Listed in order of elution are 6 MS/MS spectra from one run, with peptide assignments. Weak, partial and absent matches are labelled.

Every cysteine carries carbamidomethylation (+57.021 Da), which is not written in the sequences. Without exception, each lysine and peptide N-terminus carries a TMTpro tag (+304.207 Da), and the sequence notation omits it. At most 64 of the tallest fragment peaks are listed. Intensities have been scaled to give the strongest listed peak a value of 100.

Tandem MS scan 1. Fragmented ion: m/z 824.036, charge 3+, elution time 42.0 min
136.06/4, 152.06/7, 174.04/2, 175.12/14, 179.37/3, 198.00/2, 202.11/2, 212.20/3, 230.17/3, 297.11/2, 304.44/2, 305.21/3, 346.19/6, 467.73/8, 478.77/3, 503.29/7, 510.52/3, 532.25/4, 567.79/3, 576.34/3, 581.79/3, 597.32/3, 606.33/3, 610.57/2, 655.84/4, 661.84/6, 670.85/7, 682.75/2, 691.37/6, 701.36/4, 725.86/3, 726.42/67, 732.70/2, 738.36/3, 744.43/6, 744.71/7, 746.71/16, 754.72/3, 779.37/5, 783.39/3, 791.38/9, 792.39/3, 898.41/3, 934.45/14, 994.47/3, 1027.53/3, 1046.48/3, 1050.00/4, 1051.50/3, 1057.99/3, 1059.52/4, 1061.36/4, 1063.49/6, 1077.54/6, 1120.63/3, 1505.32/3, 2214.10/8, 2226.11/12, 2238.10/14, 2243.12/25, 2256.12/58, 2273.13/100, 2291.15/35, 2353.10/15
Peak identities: {"y1": 175.12, "whole tag": 305.21, "b3++": 346.19, "b5++": 467.73, "y9-H3PO4++": 478.77, "y5": 503.29, "b6++": 532.25, "b2": 576.34, "b7++": 581.79, "b3": 691.37, "y7-H3PO4": 701.36, "precursor-H3PO4+++": 791.38, "b5": 934.45, "b6-NH3": 1046.48, "b6": 1063.49}
Possible identities: {"RDDQDEVSS(+79.97)VRS(+79.97)EGGTIR": "55%", "RDDQDEVS(+79.97)SVRS(+79.97)EGGTIR": "40%"}
The fragments leave the site open.
Source protein: La ribonucleoprotein 1B (Larp1b, F6U5V1); Species: Mus musculus

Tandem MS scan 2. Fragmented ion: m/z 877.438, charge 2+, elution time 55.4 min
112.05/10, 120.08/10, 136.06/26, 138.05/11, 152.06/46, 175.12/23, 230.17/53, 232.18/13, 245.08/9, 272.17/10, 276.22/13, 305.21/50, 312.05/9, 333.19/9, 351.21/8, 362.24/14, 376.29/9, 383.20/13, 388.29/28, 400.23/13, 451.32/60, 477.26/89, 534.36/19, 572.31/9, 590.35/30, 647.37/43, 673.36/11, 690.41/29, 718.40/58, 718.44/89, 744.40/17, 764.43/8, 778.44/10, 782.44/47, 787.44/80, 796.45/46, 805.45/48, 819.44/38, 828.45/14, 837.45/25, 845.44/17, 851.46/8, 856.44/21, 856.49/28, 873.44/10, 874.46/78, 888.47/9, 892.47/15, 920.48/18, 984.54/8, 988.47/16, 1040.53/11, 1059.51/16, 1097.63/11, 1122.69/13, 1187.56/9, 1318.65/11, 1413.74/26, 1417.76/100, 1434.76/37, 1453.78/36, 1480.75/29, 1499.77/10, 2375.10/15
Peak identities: {"whole tag": 305.21, "b1": 362.24, "y1": 451.32, "b2": 477.26, "y2-CH4SO": 534.36, "b3": 590.35, "b4": 647.37, "a5": 690.41, "b5": 718.40, "y4-CH4SO": 718.44, "y4-H2O": 764.43, "y4": 782.44, "precursor-H3PO4++": 828.45, "precursor-CH4SO++": 845.44, "y5-H3PO4": 851.46, "b7-H3PO4": 874.46}
Possible identities: {"GDLGASS(+79.97)PSM(+15.99)K": "95%"}
Modified residues: phosphorylation on S7 and oxidation on M10; Formula: C58[13C]14H123N14[15N]4O27PS; Matched intensity: 38%; Source protein: AHNAK nucleoprotein (Ahnak, E9Q616); Species: Mus musculus

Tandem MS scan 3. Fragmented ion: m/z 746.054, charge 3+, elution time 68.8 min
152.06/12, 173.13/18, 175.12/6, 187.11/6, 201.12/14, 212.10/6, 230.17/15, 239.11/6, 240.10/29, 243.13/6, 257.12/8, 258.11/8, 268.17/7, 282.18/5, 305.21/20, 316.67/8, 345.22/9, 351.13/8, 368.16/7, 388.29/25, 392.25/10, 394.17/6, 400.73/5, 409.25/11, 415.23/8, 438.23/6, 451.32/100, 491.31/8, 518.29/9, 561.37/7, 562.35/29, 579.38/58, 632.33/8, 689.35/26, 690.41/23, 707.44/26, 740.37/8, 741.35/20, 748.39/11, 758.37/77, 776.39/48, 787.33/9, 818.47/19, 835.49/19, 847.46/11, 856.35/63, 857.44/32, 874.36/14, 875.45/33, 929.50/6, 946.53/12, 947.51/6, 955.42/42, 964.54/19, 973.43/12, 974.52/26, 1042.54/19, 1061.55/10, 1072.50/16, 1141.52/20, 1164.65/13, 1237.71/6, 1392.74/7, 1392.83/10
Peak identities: {"internal-SL-CO": 173.13, "internal-SV": 187.11, "internal-SL": 201.12, "internal-EQ-H2O": 240.10, "internal-LE": 243.13, "internal-QQ": 257.12, "internal-EQ": 258.11, "whole tag": 305.21, "b1": 392.25, "y1": 451.32, "b3-H3PO4": 518.29, "y2-H2O": 561.37, "y2-NH3": 562.35, "y2": 579.38, "b4-H3PO4": 632.33, "b5-H3PO4": 689.35, "y3-NH3": 690.41, "y3": 707.44, "b6-H3PO4": 776.39, "b5": 787.33, "y4-NH3": 818.47, "y4": 835.49, "b6-H2O": 856.35, "b6": 874.36, "b7-H3PO4": 875.45, "y5-H2O": 946.53, "y5-NH3": 947.51, "b7-H2O": 955.42, "y5": 964.54, "b7": 973.43, "b8-H3PO4": 974.52, "b9-H3PO4": 1061.55, "b8": 1072.50, "b9-H2O": 1141.52, "y7": 1164.65}
Possible identities: {"SGS(+79.97)NGSVVSLEQQQK": "95%"}
Modified residues: phosphorylation on S3; Formula: C78[13C]14H157N22[15N]4O35P; Matched intensity: 68%; Source protein: Kinesin-like protein KIF7 (Kif7, B7ZNG0); Species: Mus musculus

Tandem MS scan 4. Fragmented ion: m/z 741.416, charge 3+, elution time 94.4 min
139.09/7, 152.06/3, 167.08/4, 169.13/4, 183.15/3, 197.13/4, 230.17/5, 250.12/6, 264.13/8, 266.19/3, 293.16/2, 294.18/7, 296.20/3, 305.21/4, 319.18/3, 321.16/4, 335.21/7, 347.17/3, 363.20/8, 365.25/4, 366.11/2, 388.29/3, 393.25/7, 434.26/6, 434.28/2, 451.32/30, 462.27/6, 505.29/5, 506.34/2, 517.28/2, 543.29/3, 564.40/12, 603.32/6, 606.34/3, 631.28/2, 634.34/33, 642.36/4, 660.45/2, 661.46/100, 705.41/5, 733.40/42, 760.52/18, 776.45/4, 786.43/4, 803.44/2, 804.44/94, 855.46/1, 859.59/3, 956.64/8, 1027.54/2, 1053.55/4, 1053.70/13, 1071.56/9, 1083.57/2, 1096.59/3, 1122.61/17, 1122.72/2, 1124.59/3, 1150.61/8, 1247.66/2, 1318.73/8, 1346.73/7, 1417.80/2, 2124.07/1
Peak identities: {"internal-PV-CO": 169.13, "internal-PV": 197.13, "internal-PPV": 294.18, "internal-PVV": 296.20, "whole tag": 305.21, "internal-PTS(+79.97)": 366.11, "internal-PPVV": 393.25, "b1": 434.26, "y1": 451.32, "b2": 505.29, "internal-PVVPL": 506.34, "y2": 564.40, "a3": 606.34, "b3": 634.34, "y3": 661.46, "a4": 705.41, "b4": 733.40, "y4": 760.52, "a5": 776.45, "b5-H2O": 786.43, "b5": 804.44, "y5": 859.59, "y6": 956.64, "y7": 1053.70, "b8-H3PO4": 1071.56, "y8-H3PO4": 1122.72}
Possible identities: {"EAEVAPTS(+79.97)PPVVPLK": "90%", "EAEVAPT(+79.97)SPPVVPLK": "10%"}
The fragments leave the site open.
Modified residues: phosphorylation on S8; Formula: C86[13C]14H167N18[15N]4O31P; Matched intensity: 72%; Source protein: KAT8 regulatory NSL complex subunit 1 (Kansl1, Q80TG1); Species: Mus musculus

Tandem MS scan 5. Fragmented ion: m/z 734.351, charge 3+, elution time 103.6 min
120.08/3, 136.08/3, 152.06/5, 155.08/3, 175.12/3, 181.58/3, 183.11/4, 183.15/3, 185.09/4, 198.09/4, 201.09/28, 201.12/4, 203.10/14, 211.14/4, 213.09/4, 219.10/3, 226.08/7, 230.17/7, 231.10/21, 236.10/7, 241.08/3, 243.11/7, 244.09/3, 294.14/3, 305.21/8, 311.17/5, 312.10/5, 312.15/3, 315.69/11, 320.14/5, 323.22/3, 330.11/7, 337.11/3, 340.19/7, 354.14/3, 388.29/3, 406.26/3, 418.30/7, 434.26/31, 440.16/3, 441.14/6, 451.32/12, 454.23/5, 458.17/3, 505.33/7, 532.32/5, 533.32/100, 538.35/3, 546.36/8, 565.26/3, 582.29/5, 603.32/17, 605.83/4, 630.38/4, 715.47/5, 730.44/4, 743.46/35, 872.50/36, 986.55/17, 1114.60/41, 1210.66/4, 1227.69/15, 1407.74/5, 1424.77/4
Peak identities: {"internal-VT-H2O": 183.11, "internal-PL-CO": 183.15, "y2-H2O": 201.09, "internal-VT": 201.12, "internal-TE-CO": 203.10, "internal-PL": 211.14, "internal-TE-H2O": 213.09, "y2": 219.10, "internal-EN-H2O": 226.08, "internal-TE": 231.10, "internal-NQ": 243.11, "internal-EN": 244.09, "whole tag": 305.21, "y3": 320.14, "internal-PLE": 340.19, "a1": 406.26, "b1": 434.26, "internal-PLEN": 454.23, "a2": 505.33, "b2": 533.32, "internal-PLENQ": 582.29, "b3": 630.38, "a4": 715.47, "b4": 743.46, "b5": 872.50, "b6": 986.55, "b7": 1114.60, "b8-NH3": 1210.66, "b8": 1227.69, "b10-H3PO4": 1424.77}
Possible identities: {"EVPLENQLQS(+79.97)MEVTEA": "95%"}
Modified residues: phosphorylation on S10; Formula: C84[13C]7H151N20[15N]2O36PS; Matched intensity: 72%; Source protein: Serine--tRNA ligase, cytoplasmic (Sars1, P26638); Species: Mus musculus

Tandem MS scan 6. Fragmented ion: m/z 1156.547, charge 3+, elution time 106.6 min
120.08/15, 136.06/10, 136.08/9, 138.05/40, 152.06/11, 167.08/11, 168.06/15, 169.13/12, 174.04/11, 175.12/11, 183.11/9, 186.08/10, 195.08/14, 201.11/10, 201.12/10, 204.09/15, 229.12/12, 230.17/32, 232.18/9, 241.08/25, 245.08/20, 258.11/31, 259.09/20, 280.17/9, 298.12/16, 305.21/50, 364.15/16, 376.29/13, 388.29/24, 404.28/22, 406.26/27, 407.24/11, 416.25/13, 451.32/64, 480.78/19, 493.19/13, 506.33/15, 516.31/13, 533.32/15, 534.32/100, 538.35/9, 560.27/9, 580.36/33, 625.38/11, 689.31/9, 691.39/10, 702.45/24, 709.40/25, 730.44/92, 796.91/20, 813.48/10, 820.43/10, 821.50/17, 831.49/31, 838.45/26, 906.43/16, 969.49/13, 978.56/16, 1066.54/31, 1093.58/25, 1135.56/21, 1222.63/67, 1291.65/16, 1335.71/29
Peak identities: {"F immonium": 120.08, "internal-VT-H2O": 183.11, "internal-VT": 201.12, "internal-EV": 229.12, "internal-EE-H2O": 241.08, "internal-DE": 245.08, "internal-QE": 258.11, "internal-EE": 259.09, "whole tag": 305.21, "internal-TFD": 364.15, "b1": 406.26, "y1": 451.32, "internal-TFDE": 493.19, "a2": 506.33, "b2-H2O": 516.31, "b2": 534.32, "internal-PVTFD": 560.27, "y2": 580.36, "internal-PVTFDE": 689.31, "y3-H2O": 691.39, "a4": 702.45, "y3": 709.40, "b4": 730.44, "b5-H2O": 813.48, "y4-H2O": 820.43, "b5": 831.49, "y4": 838.45, "y5": 969.49, "b6": 978.56, "y6": 1066.54, "b7": 1093.58, "y7-H3PO4": 1135.56, "b8": 1222.63, "y9-H3PO4": 1291.65, "b9": 1335.71}
Possible identities: {"TQPVTFDEIQEVEEEGVS(+79.97)PMEEEK": "99%"}
Modified residues: phosphorylation on S18; Formula: C134[13C]14H234N29[15N]4O57PS; Matched intensity: 68%

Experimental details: Sample origin: Mus musculus. Recorded for this sample: material: chondrocytes; extract: phosphopeptide enriched (Fe-NTA); fraction: 07. Enzymatic digestion was performed using trypsin. MS/MS acquired on Orbitrap Fusion Lumos.